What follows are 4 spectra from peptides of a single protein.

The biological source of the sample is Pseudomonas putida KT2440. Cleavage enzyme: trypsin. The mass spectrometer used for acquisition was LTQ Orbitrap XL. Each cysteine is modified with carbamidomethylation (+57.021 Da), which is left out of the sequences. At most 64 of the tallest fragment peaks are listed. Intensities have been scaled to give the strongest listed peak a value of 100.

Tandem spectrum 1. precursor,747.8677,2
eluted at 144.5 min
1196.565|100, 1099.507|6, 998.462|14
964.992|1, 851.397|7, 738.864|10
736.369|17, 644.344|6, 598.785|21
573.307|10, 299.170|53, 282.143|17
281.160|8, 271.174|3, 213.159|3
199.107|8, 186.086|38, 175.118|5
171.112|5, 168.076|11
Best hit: QGIPTFDYGNNIR (confidence 0.99)
Peak annotations: 175.118 -> y1, 573.307 -> y5, 736.369 -> y6, 851.397 -> y7, 998.462 -> y8, 1099.507 -> y9, 1196.565 -> y10, 598.785 -> y10²⁺, 186.086 -> b2, 299.170 -> b3, 168.076 -> b2-H2O, 281.160 -> b3-H2O, 282.143 -> b3-NH3, 271.174 -> a3, 738.864 -> p-H2O²⁺, 171.112 -> GI internal, 199.107 -> PT internal

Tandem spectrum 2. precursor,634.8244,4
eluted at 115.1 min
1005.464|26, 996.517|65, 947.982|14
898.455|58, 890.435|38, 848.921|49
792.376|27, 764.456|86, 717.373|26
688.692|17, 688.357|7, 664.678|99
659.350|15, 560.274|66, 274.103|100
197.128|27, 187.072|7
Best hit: SGELSAPVVIGRDHLDSGSVSSPNR (confidence 0.99)
Peak annotations: 560.274 -> y5, 659.350 -> y6, 890.435 -> y9, 1005.464 -> y10, 792.376 -> y15²⁺, 848.921 -> y16²⁺, 898.455 -> y17²⁺, 947.982 -> y18²⁺, 996.517 -> y19²⁺, 664.678 -> y19³⁺, 688.357 -> y20³⁺, 717.373 -> y21³⁺, 274.103 -> b3, 688.692 -> b21³⁺, 187.072 -> GE internal, 197.128 -> PV internal

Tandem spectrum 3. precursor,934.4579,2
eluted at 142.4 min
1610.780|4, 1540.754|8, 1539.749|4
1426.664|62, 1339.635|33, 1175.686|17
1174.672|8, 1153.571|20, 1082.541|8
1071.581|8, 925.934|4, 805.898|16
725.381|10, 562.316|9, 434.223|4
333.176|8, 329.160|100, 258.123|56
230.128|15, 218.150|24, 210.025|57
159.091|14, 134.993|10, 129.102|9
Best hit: WAALSGEAEDIYKTDAK (confidence 0.99)
Peak annotations: 218.150 -> y2, 333.176 -> y3, 434.223 -> y4, 562.316 -> y5, 725.381 -> y6, 1082.541 -> y9, 1153.571 -> y10, 1339.635 -> y12, 1426.664 -> y13, 1539.749 -> y14, 1610.780 -> y15, 805.898 -> y15²⁺, 258.123 -> b2, 329.160 -> b3, 129.102 -> y1-H2O, 230.128 -> a2, 925.934 -> p-NH3²⁺, 159.091 -> immonium W, 1540.754 -> y14+i

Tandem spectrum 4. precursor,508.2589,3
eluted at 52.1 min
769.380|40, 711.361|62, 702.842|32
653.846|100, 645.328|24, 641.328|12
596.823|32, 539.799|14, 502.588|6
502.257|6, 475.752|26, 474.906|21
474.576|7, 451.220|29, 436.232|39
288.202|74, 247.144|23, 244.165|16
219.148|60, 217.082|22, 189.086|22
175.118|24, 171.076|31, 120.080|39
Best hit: TDNNKYRDVEIR (confidence 0.99)
Peak annotations: 175.118 -> y1, 288.202 -> y2, 475.752 -> y7²⁺, 539.799 -> y8²⁺, 596.823 -> y9²⁺, 653.846 -> y10²⁺, 436.232 -> y10³⁺, 711.361 -> y11²⁺, 474.576 -> y11³⁺, 217.082 -> b2, 645.328 -> y10-NH3²⁺, 702.842 -> y11-NH3²⁺, 189.086 -> a2, 502.257 -> p-H2O³⁺, 502.588 -> p-NH3³⁺

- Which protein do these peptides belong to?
  Urocanate hydratase (hutU, Q88CZ6).

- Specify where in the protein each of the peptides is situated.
  TDNNKYRDVEIR (2-13), QGIPTFDYGNNIR (316-328), WAALSGEAEDIYKTDAK (363-379), SGELSAPVVIGRDHLDSGSVSSPNR (431-455).

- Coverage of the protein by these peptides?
  Residues covered: 67; residues in the protein: 557; coverage: 12%.